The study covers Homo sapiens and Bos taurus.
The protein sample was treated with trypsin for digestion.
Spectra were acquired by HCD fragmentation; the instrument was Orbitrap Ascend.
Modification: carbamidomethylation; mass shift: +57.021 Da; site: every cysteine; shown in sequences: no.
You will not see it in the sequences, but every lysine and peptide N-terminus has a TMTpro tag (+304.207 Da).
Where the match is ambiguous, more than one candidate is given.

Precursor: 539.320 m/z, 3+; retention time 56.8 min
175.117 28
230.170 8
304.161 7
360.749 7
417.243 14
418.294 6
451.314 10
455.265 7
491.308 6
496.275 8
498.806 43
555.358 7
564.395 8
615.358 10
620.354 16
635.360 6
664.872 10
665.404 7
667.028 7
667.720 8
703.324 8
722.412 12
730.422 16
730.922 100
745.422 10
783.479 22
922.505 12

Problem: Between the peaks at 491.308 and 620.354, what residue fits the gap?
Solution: That is a gap of 129.046, so it matches glutamate (E) (residue mass 129.043).

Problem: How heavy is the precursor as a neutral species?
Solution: The value is 1614.938 Da, the product of (m/z − 1.00728) and 3.

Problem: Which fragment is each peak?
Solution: y1+ at 175.117 | b5++ at 417.243 | b2+ at 491.308 | y8++ at 498.806 | b8++ at 615.358 | b3+ at 620.354 | b9++ at 664.872 | y6+ at 783.479

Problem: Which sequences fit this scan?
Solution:
#1 SVEGRPLWVLR [0.98]

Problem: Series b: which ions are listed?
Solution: b2, b3, b5, b8 and b9.

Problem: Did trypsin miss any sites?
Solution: None were missed.